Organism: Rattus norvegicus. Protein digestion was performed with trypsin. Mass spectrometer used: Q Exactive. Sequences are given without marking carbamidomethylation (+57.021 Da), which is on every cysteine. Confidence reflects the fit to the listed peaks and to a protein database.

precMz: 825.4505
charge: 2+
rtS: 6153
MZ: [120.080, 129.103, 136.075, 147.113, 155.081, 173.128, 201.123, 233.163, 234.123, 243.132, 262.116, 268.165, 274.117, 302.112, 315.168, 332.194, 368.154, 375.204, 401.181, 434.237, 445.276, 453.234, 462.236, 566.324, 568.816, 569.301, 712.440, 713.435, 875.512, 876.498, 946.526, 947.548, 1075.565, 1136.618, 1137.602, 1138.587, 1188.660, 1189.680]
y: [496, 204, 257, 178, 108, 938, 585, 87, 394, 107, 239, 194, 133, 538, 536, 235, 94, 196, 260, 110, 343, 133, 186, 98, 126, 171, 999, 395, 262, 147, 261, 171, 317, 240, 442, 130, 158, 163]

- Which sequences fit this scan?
  TVNFLEAYPGILGQK 0.99

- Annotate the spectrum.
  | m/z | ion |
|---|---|
| 147.113 | y1 |
| 332.194 | y3 |
| 445.276 | y4 |
| 712.440 | y7 |
| 875.512 | y8 |
| 946.526 | y9 |
| 1075.565 | y10 |
| 1188.660 | y11 |
| 201.123 | b2 |
| 315.168 | b3 |
| 462.236 | b4 |
| 129.103 | y1-H2O |
| 173.128 | a2 |
| 155.081 | int. PG |
| 243.132 | int. LE |
| 268.165 | int. PGI |
| 375.204 | int. NFL |
| 120.080 | immonium F |
| 136.075 | immonium Y |

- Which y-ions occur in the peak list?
  y1, y3, y4, y7, y8, y9, y10 and y11.

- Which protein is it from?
  Peroxisomal acyl-coenzyme A oxidase 3 (Acox3, Q63448), residues 485 to 499.